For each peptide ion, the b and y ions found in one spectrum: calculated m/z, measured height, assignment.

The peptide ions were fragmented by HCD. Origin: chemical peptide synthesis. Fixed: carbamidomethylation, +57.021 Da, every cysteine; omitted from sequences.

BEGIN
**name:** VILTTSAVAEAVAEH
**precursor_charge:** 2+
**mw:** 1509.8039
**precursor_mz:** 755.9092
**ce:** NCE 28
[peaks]
(156.0768,18) y1
(213.1598,100) b2
(285.1194,9) y2
(326.2438,27) b3
(356.1565,28) y3
(427.2915,16) b4
(455.2249,14) y4
(526.2620,18) y5
(528.3392,3) b5
(542.7671,3) y11^2+
(593.2910,1) y12^2+
(615.3712,2) b6
(649.8329,5) y13^2+
(655.3046,22) y6
(686.4083,6) b7
(706.3750,1) y14^2+
(726.3417,60) y7
(785.4767,4) b8
(825.4101,45) y8
(856.5139,2) b9
(896.4472,33) y9
(983.4792,50) y10
(985.5565,1) b10
(1056.5935,2) b11
(1084.5270,48) y11
(1185.5746,56) y12
(1298.6587,44) y13
END

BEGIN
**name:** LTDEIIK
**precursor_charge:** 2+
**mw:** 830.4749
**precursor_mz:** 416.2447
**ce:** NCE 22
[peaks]
(147.1128,8) y1
(215.1390,29) b2
(260.1969,7) y2
(309.1789,1) y5^2+
(330.1660,1) b3
(359.7027,2) y6^2+
(373.2809,3) y3
(459.2086,5) b4
(502.3235,6) y4
(572.2926,5) b5
(617.3505,86) y5
(685.3767,1) b6
(718.3981,100) y6
END

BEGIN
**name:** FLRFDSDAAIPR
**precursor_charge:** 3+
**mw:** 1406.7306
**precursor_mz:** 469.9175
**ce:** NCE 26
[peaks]
(136.5895,3) y2^2+
(175.1190,9) y1
(193.1315,6) y3^2+
(209.1341,1) b3^2+
(228.6501,2) y4^2+
(261.1598,5) b2
(264.1686,7) y5^2+
(272.1717,90) y2
(321.6821,1) y6^2+
(340.1818,7) b5^2+
(365.1981,1) y7^2+
(383.6978,5) b6^2+
(385.2558,65) y3
(417.2609,5) b3
(441.2112,34) b7^2+
(456.2929,100) y4
(476.7298,13) b8^2+
(512.2484,3) b9^2+
(527.3300,37) y5
(564.3293,2) b4
(574.2964,18) y10^2+
(630.8384,11) y11^2+
(642.3569,8) y6
(679.3562,10) b5
(729.3890,2) y7
(766.3882,7) b6
(844.4159,1) y8
(881.4152,32) b7
(952.4523,13) b8
(991.4843,1) y9
(1023.4894,14) b9
(1136.5735,1) b10
END